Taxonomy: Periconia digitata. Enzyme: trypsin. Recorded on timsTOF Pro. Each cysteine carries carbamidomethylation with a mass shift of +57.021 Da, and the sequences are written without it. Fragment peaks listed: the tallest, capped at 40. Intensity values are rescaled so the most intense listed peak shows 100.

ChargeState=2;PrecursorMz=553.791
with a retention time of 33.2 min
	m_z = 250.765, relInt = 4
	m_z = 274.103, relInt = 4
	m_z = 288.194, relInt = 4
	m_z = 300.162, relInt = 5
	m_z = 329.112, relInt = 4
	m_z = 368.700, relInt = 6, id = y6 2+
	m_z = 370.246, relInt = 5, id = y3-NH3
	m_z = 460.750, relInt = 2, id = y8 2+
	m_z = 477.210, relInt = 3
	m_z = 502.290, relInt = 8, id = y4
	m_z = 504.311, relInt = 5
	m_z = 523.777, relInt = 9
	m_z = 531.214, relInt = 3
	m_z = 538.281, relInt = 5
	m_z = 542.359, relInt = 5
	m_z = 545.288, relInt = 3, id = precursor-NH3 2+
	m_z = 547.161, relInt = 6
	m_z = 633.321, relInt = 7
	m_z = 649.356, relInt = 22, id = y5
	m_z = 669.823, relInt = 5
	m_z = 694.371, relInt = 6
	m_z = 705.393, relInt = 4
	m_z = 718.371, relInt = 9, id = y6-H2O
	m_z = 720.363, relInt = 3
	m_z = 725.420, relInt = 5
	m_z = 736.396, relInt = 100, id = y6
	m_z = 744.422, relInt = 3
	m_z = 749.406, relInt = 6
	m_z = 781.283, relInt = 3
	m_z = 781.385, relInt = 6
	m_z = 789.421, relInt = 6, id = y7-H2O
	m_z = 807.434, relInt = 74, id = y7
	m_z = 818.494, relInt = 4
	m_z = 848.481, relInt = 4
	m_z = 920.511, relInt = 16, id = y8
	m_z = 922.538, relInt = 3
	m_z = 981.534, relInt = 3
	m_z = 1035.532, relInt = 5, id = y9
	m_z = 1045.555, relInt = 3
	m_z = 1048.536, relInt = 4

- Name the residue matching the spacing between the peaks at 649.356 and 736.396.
  The interval measures 87.040 and matches serine (S), residue mass 87.032.

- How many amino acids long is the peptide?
  The peptide is 10 residues long.

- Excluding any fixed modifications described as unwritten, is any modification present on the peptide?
  None.

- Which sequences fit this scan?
    ADLASFDVLR | 0.99

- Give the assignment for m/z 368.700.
  The peak at m/z 368.700 is assigned to y6 2+, which represents the last 6 residues (SFDVLR), charge 2+.

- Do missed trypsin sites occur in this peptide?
  No missed cleavages.

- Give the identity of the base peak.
  m/z 736.396: y6, the last 6 residues (SFDVLR), charge 1+.